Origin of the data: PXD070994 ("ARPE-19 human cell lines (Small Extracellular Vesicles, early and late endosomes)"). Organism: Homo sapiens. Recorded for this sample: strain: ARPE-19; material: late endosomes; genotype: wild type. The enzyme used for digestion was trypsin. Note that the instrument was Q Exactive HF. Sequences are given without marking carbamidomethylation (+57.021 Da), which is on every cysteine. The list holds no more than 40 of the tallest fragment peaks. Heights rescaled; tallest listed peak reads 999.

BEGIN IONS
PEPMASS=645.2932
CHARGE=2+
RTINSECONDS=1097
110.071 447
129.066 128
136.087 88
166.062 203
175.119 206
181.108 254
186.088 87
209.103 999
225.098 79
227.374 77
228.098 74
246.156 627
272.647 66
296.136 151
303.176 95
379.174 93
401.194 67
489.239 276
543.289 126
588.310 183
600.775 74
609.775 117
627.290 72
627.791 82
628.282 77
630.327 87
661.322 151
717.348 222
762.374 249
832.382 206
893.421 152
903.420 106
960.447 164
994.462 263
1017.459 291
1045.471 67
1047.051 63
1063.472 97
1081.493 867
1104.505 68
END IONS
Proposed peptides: {"GAGSGGADEVGEGAR": 0.90}
Formula: C49H80N18O23
Monoisotopic mass: 1288.5644 Da
Precursor error: +5.8 ppm
Bond coverage: 12 of 14
From protein: UDP-GlcNAc:betaGal beta-1,3-N-acetylglucosaminyltransferase 9 (B3GNT9, Q6UX72)
Observed mass: 1288.572 Da
Residues whose order the peaks leave open: G1-A2, G11-E12
Fragment annotation:
175.12,y1
246.16,y2
303.18,y3
489.24,y5
588.31,y6
717.35,y7
832.38,y8
903.42,y9
960.45,y10
1017.46,y11
1104.51,y12
129.07,b2
186.09,b3
Probable co-eluting peptide: AHSTMTGSGVDAR (2+), giving b2 209.10, b3 296.14, y7 661.32, y8 762.37, y9 893.42, y10 994.46, y11 1081.49